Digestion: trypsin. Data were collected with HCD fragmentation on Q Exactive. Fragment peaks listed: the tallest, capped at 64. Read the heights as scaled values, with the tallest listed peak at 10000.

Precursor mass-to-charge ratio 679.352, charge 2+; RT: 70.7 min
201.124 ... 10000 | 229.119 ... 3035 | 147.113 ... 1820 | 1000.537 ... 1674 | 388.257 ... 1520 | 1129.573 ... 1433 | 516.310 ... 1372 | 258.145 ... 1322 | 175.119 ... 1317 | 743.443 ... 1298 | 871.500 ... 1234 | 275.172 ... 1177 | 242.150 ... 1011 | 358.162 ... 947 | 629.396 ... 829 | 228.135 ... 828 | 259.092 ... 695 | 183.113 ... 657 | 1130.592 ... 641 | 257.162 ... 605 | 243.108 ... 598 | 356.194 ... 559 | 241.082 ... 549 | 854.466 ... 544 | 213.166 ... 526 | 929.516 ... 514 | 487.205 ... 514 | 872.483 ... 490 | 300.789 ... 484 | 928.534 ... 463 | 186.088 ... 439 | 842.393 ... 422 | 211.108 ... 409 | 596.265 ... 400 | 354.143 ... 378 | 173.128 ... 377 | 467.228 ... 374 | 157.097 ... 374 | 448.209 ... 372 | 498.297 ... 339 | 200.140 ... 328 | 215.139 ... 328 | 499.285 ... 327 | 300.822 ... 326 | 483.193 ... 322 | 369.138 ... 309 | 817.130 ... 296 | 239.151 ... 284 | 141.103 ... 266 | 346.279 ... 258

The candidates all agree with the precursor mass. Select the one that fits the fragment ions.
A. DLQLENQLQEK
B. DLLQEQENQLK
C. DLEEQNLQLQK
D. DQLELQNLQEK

It is C, DLEEQNLQLQK. A count of matched b and y ions gives 3 for A, 4 for B, 13 for C and 2 for D.

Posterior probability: 99%
Fragment ions:
  147.113 y(1)
  200.140 NL-CO internal
  201.124 a(2)
  211.108 b(2)-H2O
  228.135 NL internal
  229.119 b(2)
  241.082 EE-H2O internal
  242.150 LQ internal
  243.108 QN internal
  257.162 y(2)-H2O
  258.145 y(2)-NH3
  259.092 EE internal
  275.172 y(2)
  356.194 QNL internal
  358.162 b(3)
  388.257 y(3)
  487.205 b(4)
  499.285 y(4)-NH3
  516.310 y(4)
  629.396 y(5)
  743.443 y(6)
  842.393 b(7)
  854.466 y(7)-NH3
  871.500 y(7)
  1000.537 y(8)
  1129.573 y(9)